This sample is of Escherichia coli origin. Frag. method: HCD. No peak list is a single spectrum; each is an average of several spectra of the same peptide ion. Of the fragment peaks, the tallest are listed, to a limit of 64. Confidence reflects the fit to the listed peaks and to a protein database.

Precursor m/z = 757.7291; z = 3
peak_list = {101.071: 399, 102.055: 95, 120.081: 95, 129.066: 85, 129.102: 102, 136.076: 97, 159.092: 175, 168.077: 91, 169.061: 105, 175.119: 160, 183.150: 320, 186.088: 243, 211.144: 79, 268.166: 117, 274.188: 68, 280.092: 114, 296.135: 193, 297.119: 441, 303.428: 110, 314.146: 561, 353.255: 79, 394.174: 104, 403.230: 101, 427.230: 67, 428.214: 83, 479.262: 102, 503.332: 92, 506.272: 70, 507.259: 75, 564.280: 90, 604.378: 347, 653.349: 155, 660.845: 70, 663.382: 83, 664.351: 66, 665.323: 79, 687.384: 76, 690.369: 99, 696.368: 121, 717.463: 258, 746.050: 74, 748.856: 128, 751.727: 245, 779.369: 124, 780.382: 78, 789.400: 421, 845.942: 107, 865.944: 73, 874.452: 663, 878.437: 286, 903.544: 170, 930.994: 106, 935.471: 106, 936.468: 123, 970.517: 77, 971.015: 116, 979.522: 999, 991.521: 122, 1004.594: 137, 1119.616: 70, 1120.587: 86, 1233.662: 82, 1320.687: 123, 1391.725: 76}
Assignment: QGQPIGLGEASNDTWITTKVR
Confidence in the match: 99%
Modified residues: none
Molecular formula: C98H159N29O33
Monoisotopic mass: 2270.1655 Da
Bond coverage: 17 of 20
Protein's organism: Escherichia coli
Labelled peaks:
m/z 101.071: a1
m/z 102.055: Imm-E
m/z 159.092: Imm-W
m/z 168.077: b2-H2O
m/z 169.061: b2-NH3
m/z 175.119: y1
m/z 183.150: internal PI-CO
m/z 186.088: b2
m/z 211.144: internal PI
m/z 268.166: internal PIG
m/z 274.188: y2
m/z 296.135: b3-H2O
m/z 297.119: b3-NH3
m/z 314.146: b3
m/z 394.174: b4-NH3
m/z 503.332: y4
m/z 506.272: b5-H2O
m/z 507.259: b5-NH3
m/z 564.280: b6-NH3
m/z 604.378: y5
m/z 653.349: y18+++
m/z 660.845: y11++
m/z 696.368: y12++
m/z 717.463: y6
m/z 751.727: prec-H2O+++
m/z 789.400: y14++
m/z 845.942: y15++
m/z 865.944: y16-NH3++
m/z 874.452: y16++
m/z 903.544: y7
m/z 930.994: y17++
m/z 970.517: y18-H2O++
m/z 971.015: y18-NH3++
m/z 979.522: y18++
m/z 1004.594: y8
m/z 1119.616: y9
m/z 1233.662: y10
m/z 1320.687: y11
m/z 1391.725: y12